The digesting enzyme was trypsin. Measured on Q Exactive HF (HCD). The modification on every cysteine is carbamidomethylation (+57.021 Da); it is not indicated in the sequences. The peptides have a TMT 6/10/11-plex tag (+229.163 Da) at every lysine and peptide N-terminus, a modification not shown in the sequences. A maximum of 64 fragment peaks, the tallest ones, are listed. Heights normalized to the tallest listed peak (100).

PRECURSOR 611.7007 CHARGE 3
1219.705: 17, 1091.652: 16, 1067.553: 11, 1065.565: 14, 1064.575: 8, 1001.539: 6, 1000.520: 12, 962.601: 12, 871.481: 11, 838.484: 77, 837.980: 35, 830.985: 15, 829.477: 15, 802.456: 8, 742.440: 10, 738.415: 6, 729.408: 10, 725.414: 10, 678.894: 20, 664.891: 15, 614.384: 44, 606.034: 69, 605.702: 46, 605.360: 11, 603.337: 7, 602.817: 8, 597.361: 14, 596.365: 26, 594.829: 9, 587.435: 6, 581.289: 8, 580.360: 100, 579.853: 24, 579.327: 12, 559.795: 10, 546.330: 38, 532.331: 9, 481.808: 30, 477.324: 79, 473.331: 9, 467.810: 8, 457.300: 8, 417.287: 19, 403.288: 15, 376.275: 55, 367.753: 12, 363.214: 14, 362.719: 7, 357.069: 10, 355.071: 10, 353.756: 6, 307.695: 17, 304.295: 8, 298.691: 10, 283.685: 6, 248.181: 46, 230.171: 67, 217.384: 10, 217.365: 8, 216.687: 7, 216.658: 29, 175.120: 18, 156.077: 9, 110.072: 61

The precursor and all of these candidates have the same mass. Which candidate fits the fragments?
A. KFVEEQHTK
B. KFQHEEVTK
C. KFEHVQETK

A

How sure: confident
Fragment matches:
- 376.275: y1+
- 477.324: y2+
- 614.384: y3+
- 307.695: y3++
- 742.440: y4+
- 871.481: y5+
- 1000.520: y6+
- 587.435: b1+
- 367.753: b2++
- 417.287: b3++
- 962.601: b4+
- 481.808: b4++
- 1091.652: b5+
- 546.330: b5++
- 1219.705: b6+
- 678.894: b7++
- 729.408: b8++
- 596.365: y3-H2O+
- 597.361: y3-NH3+
- 298.691: y3-H2O++
- 725.414: y4-NH3+
- 362.719: y4-H2O++
- 363.214: y4-NH3++
- 605.702: precursor-H2O+++
- 110.072: immonium H
- 230.171: cleaved tag
- 606.034: precursor-H2O+++ isotope